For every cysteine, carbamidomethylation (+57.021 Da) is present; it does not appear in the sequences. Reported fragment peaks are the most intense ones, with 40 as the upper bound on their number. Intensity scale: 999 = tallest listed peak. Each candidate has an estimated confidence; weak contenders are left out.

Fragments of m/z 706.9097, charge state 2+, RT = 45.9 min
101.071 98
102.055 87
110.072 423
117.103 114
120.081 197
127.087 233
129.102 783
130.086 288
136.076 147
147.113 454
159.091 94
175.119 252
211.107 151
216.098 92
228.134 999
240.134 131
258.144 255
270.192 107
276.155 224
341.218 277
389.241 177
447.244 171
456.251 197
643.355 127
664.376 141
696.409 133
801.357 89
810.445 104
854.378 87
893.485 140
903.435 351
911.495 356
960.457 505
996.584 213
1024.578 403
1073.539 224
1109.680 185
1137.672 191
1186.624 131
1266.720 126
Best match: RIPLTDNTIIEK (very high)
Modifications: none
Chemical formula: C62H109N17O20
Monoisotopic mass: 1411.8035 Da
Mass error: +1.0 ppm
Intensity explained: 45%
Bonds covered: 7 of 11
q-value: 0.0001
Source protein: Large ribosomal subunit protein uL30 (DPMN_069956, A0A9D3Z553)
Species: Dreissena polymorpha
Identified fragments: 102.055 Imm-E, 129.102 y(1)-H2O, 130.086 y(1)-NH3, 147.113 y(1), 258.144 y(2)-H2O, 270.192 b(2), 276.155 y(2), 389.241 y(3), 447.244 b(8)-H2O++, 456.251 b(8)++, 696.409 b(6), 810.445 b(7), 893.485 b(8)-H2O, 911.495 b(8), 996.584 a(9), 1024.578 b(9), 1137.672 b(10)
Likely interfering peptide: VQIIGPGGANVTCK (2+), giving 228.134 b(2), 341.218 b(3), 903.435 y(9), 960.457 y(10), 1073.539 y(11), 1186.624 y(12)

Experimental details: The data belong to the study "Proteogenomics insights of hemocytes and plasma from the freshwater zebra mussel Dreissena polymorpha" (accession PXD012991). The sample is from Dreissena polymorpha. Protease used: trypsin. The instrument used was Q Exactive.